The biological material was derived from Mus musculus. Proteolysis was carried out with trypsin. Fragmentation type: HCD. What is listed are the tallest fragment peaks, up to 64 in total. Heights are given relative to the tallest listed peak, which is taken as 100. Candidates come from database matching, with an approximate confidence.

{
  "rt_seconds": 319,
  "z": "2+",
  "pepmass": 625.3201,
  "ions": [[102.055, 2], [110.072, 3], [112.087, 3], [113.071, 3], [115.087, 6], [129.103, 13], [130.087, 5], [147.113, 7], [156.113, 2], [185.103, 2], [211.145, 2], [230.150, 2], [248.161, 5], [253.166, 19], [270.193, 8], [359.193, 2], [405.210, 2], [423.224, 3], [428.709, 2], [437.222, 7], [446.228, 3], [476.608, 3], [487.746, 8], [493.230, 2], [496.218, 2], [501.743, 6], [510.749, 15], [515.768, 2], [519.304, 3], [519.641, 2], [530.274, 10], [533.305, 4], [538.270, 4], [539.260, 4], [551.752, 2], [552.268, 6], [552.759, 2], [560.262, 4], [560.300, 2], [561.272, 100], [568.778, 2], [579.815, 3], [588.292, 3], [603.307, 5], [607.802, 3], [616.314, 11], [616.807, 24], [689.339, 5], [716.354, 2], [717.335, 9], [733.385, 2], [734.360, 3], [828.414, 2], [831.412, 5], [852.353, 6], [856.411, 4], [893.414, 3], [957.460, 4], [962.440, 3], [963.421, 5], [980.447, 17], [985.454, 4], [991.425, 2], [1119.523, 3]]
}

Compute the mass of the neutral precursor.
From (m/z − 1.00728) × 2 we get 1248.626 Da.

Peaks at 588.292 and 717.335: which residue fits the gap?
gap=129.043; residue=glutamate (E); residue mass=129.043

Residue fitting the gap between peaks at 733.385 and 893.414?
The step is 160.029; cysteine (C) with carbamidomethylation has residue mass 160.031 and matches it.

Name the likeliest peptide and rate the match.
- IRSC[Carbamidomethyl]AERETK (99%)

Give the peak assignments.
616.807 prec-NH3^2 | 253.166 b2-NH3 | 980.447 y8 | 129.103 y1-H2O | 616.314 prec-H2O^2 | 717.335 b6 | 270.193 b2 | 437.222 b7^2 | 147.113 y1 | 552.268 b9^2 | 501.743 b8^2 | 248.161 y2 | 130.087 y1-NH3 | 963.421 y8-NH3 | 689.339 a6 | 856.411 b7-NH3 | 985.454 b8-NH3 | 533.305 y4 | 560.262 y9-NH3^2 | 962.440 y8-H2O | 588.292 b5 | 1119.523 y9-NH3 | 893.414 y7 | 112.087 Imm-R-NH3 | 359.193 y3-H2O | 733.385 y6 | 102.055 Imm-E | 230.150 y2-H2O | 716.354 y6-NH3 | 493.230 b8-NH3^2 | 428.709 b7-NH3^2 | 560.300 a5 | 568.778 y9^2

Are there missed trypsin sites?
The count is 2, after R2 and R7.